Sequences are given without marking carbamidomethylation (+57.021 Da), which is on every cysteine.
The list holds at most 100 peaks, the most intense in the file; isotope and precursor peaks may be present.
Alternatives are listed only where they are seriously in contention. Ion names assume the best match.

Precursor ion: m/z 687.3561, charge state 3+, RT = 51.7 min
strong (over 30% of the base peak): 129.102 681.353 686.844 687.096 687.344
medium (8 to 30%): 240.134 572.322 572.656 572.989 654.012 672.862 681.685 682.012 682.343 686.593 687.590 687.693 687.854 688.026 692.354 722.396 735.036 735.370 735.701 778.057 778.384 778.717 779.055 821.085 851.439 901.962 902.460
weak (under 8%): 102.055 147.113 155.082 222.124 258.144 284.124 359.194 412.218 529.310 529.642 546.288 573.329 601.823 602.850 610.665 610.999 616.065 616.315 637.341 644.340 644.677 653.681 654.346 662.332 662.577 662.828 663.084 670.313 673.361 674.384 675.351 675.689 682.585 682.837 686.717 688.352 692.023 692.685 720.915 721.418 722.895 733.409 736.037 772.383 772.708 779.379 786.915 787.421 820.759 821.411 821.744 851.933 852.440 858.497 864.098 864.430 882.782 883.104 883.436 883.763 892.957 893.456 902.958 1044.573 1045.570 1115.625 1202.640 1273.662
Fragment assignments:
- y1 +K, 147.113
- y5, 546.288
- y6 +K, 674.384
- y8 +AL, 858.497
- y10 +GE, 1044.573
- y12 +SA, 1202.640
- y12++, 601.823
- y13++ +A, 637.341
- y14++ +A, 672.862
- y15++ +V, 722.396
- y16++ +E, 786.915
- y17++ +E, 851.439
- y18++ +T, 901.962
- y19+++ +K, 644.340
- b2 +EK, 258.144
- b3 +T, 359.194
- b18++, 892.957
- y1-H2O, 129.102
- b2-H2O, 240.134
- a1, 102.055
- precursor-H2O+++, 681.353
- y19+++ M+1, 644.677
- y14++ M+1, 673.361
- precursor-H2O+++ M+1, 681.685
- y15++ M+1, 722.895
- y16++ M+1, 787.421
- y17++ M+1, 851.933
- y17++ M+2, 852.440
- b18++ M+1, 893.456
- y18++ M+1, 902.460
- y18++ M+2, 902.958
- y10 M+1, 1045.570
Top candidate: EKTEEVAASAGEALKNVGEK
Posterior probability: 0.99
Next best: none found
Elemental formula: C86H146N24O34 | Share of listed intensity explained: 29% | Bond coverage: 14 of 19 | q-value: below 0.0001

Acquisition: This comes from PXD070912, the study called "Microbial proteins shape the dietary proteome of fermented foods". Experimental condition: material: tempeh; extract: SDS lysate, S-Trap tryptic peptides. Peptides were generated by digestion with trypsin. Run on Orbitrap Exploris 480, fragmented with HCD.